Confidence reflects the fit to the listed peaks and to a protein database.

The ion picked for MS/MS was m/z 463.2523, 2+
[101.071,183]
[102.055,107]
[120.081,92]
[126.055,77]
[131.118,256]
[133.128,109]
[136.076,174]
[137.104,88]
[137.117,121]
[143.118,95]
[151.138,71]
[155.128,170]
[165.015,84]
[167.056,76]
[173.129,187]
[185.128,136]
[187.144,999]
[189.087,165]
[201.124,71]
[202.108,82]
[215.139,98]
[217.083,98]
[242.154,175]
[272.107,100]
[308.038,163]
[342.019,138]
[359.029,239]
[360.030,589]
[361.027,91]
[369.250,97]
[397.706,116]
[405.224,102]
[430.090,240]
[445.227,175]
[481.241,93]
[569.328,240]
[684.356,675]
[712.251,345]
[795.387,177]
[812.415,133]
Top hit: LQDAEIAR[+10.0083]
Posterior probability: 99%
Mods: a heavy SILAC label on R8
Chemical formula: C32[13C]6H66N8[15N]4O14
Calculated monoisotopic mass: 924.4904 Da
Mass error: -0.4 ppm
Matched intensity: 25%
Bond coverage: 5 of 7
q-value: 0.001
Source protein: Protein S100-A6 (S100A6, P06703)
Location: 48-55
Protein's organism: Homo sapiens
Matched peaks: 684.356 [y6], 569.328 [y5], 101.071 [Imm-Q], 795.387 [y7-NH3], 185.128 [y1], 812.415 [y7], 397.706 [y7-H2O^2], 102.055 [Imm-E], 369.250 [y3]

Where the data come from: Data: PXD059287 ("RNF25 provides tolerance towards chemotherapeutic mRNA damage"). The sample originates from Homo sapiens. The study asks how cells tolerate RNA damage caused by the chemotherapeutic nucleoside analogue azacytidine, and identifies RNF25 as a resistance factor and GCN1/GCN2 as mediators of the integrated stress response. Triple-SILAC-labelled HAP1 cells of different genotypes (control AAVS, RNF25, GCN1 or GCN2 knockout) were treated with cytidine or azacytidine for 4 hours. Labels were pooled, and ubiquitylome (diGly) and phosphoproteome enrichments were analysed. The sample: strain: HAP1; material: cells; dose: 5 µM; time: 4 hours; extract: diGly (ubiquitin remnant) peptide enrichment. Protease: trypsin. Fragmentation: HCD; instrument: Q Exactive Plus.